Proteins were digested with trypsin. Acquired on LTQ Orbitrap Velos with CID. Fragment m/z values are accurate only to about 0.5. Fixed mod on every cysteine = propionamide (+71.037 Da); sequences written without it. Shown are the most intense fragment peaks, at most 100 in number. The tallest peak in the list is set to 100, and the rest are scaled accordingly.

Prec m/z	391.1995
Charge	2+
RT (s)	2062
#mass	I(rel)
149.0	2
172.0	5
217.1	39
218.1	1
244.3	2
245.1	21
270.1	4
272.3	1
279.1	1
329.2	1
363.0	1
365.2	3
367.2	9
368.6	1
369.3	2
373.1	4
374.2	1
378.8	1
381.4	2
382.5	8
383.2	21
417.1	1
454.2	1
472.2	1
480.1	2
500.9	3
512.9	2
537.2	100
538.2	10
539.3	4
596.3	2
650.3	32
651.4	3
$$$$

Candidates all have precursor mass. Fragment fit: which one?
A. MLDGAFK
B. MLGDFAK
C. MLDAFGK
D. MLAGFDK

B = MLGDFAK.

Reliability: 99%
Marked peaks: {"y3": 365.2, "y5": 537.2, "y6": 650.3, "b2": 245.1, "a2": 217.1, "prec-17^2": 383.2, "y5 isotope": 538.2, "y6 isotope": 651.4}